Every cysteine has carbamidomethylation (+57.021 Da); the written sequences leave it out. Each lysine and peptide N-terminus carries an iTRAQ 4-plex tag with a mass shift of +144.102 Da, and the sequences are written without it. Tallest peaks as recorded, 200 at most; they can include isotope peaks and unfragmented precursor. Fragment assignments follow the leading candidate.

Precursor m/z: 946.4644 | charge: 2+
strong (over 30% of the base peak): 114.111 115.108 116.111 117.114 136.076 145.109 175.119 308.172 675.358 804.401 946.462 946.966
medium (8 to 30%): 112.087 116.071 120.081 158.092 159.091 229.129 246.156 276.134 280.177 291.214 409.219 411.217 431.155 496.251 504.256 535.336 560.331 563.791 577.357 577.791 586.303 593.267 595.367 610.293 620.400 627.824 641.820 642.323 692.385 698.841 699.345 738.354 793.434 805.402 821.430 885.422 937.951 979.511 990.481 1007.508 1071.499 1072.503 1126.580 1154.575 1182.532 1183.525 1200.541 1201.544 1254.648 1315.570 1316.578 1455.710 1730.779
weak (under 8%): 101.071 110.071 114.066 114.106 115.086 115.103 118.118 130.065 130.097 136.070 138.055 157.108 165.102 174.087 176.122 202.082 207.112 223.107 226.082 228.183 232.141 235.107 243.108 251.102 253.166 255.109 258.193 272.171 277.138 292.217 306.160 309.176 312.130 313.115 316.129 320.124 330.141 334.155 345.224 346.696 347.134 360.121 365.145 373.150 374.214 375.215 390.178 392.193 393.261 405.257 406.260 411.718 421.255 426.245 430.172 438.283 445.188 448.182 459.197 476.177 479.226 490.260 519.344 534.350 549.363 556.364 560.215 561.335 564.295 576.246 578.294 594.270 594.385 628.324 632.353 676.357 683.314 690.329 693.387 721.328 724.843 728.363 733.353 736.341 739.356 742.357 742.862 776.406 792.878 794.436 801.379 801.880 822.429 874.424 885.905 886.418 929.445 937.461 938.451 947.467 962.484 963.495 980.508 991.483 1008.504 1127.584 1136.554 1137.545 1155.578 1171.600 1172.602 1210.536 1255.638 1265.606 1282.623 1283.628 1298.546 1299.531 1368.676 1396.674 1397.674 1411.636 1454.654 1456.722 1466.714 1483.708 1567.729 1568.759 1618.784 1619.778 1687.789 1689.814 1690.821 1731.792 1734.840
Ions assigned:
mz,ion
101.071,Imm-Q
112.087,Imm-R-NH3
114.106,reporter ion
114.111,reporter ion
115.103,reporter ion
115.108,reporter ion
116.111,reporter ion
117.114,reporter ion
118.118,reporter ion isotope
120.081,Imm-F
136.076,Imm-Y
145.109,cleaved tag
157.108,y1-H2O
158.092,y1-NH3
159.091,Imm-W
174.087,internal NS-CO
175.119,y1
176.122,y1 isotope
202.082,internal NS
207.112,internal YA-CO
223.107,internal SY-CO
229.129,y2-NH3
235.107,internal YA
243.108,internal QN
246.156,y2
251.102,internal SY
276.134,internal FQ
277.138,internal FQ isotope
280.177,a1
306.160,internal WF-CO
308.172,b1
309.176,b1 isotope
312.130,internal QNS-H2O
316.129,internal EW
330.141,internal QNS
334.155,internal WF
347.134,internal NSY-H2O
365.145,internal NSY
390.178,internal FQN
392.193,y3-NH3
393.261,a2
409.219,y3
421.255,b2
431.155,internal DEW
479.226,y4-NH3
496.251,y4
504.256,b6^2
549.363,a3
560.331,b3-NH3
561.335,b3-NH3 isotope
577.357,b3
577.791,b7^2
578.294,b7^2 isotope
593.267,y5-NH3
594.270,y5-NH3 isotope
610.293,y5
641.820,b8^2
642.323,b8^2 isotope
675.358,b4-NH3
676.357,b4-NH3 isotope
690.329,b9-NH3^2
692.385,b4
693.387,b4 isotope
698.841,b9^2
699.345,b9^2 isotope
721.328,y6-NH3
733.353,b10-H2O^2
736.341,y11^2
738.354,y6
739.356,y6 isotope
742.357,b10^2
742.862,b10^2 isotope
792.878,y12^2
793.434,a5
794.436,a5 isotope
804.401,b5-NH3
805.402,b5-NH3 isotope
821.430,b5
822.429,b5 isotope
885.422,y7
886.418,y7 isotope
937.461,p-H2O^2
937.951,p-NH3^2
938.451,p-NH3^2 isotope
946.462,p^2
946.966,p^2 isotope
947.467,p^2 2nd isotope
979.511,a6
980.508,a6 isotope
990.481,b6-NH3
991.483,b6-NH3 isotope
1007.508,b6
1008.504,b6 isotope
1071.499,y8
1072.503,y8 isotope
1126.580,a7
1127.584,a7 isotope
1136.554,b7-H2O
1137.545,b7-NH3
1154.575,b7
1155.578,b7 isotope
1182.532,y9-H2O
1183.525,y9-NH3
1200.541,y9
1201.544,y9 isotope
1265.606,b8-NH3
1282.623,b8
1283.628,b8 isotope
1298.546,y10-NH3
1315.570,y10
1316.578,y10 isotope
1368.676,a9
1396.674,b9
1397.674,b9 isotope
1454.654,y11-NH3
1455.710,a10
1456.722,a10 isotope
1483.708,b10
1567.729,y12-NH3
Putative peptide: YLRDEWFQNSYAR
Posterior probability: 0.99
Competing matches: n/a
PTMs: only the fixed ones; Formula: C84[13C]3H122N23[15N]O24; Mass error: +0.4 ppm; Organism: Mus musculus; Order taken from the database: none

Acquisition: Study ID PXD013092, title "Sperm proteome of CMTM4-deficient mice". Material from Mus musculus was analysed. Conditions of this sample: material: sperm; itraq mix: Cmtm4 knockout and wild type. enzyme=trypsin. MS/MS acquired on Q Exactive.